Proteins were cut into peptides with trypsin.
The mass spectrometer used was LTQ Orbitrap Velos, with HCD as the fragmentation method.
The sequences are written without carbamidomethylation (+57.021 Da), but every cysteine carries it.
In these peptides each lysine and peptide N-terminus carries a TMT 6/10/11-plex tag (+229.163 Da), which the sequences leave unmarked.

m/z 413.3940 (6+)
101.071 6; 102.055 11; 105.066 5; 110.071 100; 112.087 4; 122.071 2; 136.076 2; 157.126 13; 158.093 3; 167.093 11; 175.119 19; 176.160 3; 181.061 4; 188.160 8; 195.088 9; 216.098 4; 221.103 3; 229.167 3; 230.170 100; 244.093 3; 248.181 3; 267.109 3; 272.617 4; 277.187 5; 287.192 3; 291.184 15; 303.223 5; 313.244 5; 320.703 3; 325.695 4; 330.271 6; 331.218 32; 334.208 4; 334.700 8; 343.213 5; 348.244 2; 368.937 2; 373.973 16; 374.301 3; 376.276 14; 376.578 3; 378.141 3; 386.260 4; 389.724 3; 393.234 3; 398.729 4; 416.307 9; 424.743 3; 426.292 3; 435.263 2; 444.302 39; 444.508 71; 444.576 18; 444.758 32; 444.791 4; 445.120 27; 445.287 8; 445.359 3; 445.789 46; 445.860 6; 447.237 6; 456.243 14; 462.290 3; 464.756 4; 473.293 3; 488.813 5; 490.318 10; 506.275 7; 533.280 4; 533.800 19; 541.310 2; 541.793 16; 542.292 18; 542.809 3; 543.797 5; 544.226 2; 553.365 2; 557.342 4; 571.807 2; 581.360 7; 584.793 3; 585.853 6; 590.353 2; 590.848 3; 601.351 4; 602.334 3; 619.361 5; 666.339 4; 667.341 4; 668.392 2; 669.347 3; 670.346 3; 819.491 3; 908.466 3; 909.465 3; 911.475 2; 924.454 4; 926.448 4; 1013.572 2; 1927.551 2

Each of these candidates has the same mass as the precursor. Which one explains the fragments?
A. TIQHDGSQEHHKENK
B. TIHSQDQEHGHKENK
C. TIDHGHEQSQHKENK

B, that is, TIHSQDQEHGHKENK.

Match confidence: confident
What each peak is: tag ion 230.17, imm. H 110.07, b2 444.30, b1 331.22, b3(2+) 291.18, b6(2+) 456.24, y1 376.28, imm. E 102.06, y2 490.32, a2 416.31, b4(2+) 334.70, b3 581.36, imm. Q 101.07, y6(2+) 585.85, b6-18(2+) 447.24, a1 303.22, y3 619.36, y4(2+) 488.81, y5(2+) 557.34, b4-18(2+) 325.70, y3-18 601.35, b5(2+) 398.73, b2-18 426.29, b5-18(2+) 389.72, b8(2+) 584.79, y2-17 473.29, y3-17 602.33, b6 911.48, b4 668.39, a3 553.37